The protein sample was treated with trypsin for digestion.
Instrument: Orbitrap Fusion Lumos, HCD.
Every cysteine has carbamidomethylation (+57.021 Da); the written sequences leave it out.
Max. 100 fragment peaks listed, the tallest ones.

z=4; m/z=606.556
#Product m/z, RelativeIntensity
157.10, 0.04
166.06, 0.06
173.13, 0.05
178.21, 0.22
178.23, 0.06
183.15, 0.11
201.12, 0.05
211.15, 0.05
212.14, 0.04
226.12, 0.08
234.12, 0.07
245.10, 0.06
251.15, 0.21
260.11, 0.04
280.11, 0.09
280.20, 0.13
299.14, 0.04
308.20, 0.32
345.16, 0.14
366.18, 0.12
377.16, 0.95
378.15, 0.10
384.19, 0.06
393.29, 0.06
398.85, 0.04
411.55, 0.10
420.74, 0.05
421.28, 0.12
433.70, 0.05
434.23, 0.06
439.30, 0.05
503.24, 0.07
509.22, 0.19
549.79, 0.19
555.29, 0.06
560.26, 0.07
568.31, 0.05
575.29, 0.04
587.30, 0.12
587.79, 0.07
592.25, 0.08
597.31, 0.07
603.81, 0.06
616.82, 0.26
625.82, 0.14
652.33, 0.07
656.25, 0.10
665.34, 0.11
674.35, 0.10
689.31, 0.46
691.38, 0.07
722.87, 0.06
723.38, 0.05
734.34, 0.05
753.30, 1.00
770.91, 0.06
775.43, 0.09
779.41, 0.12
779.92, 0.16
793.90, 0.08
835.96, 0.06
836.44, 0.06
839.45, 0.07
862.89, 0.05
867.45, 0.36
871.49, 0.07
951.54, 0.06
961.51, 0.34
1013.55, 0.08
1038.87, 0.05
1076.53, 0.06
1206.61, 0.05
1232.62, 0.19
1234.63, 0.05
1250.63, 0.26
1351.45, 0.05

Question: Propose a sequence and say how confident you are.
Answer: DHLHGPPLPQGTPPLLPM(+15.99)SCSR (confidence 99%)

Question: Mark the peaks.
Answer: {"y4": 509.22, "y5": 656.25, "y6": 753.30, "y6²⁺": 377.16, "y7²⁺": 433.70, "y9": 1076.53, "y10²⁺": 587.30, "b3": 366.18, "b4": 503.24, "b5": 560.26, "b8": 867.45, "b8²⁺": 434.23, "b11²⁺": 575.29, "b12": 1250.63, "b12²⁺": 625.82, "b13²⁺": 674.35, "b14²⁺": 722.87, "b15²⁺": 779.41, "b16²⁺": 835.96, "y5-CH4SO": 592.25, "y6-CH4SO": 689.31, "y6-CH4SO²⁺": 345.16, "y10-CH4SO²⁺": 555.29, "b12-H2O": 1232.62, "b12-H2O²⁺": 616.82, "b13-H2O²⁺": 665.34, "b15-NH3²⁺": 770.91, "internal-PL-CO": 183.15, "internal-PL": 211.15, "internal-PQ": 226.12, "internal-PM(+15.99)": 245.10, "internal-HL": 251.15, "internal-PPL": 308.20, "internal-PQGT": 384.19, "internal-PPLL": 421.28, "b15²⁺ M+1": 779.92}

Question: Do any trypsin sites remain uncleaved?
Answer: No.

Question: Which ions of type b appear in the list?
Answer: b3, b4, b5, b8, b11, b12, b13, b14, b15 and b16.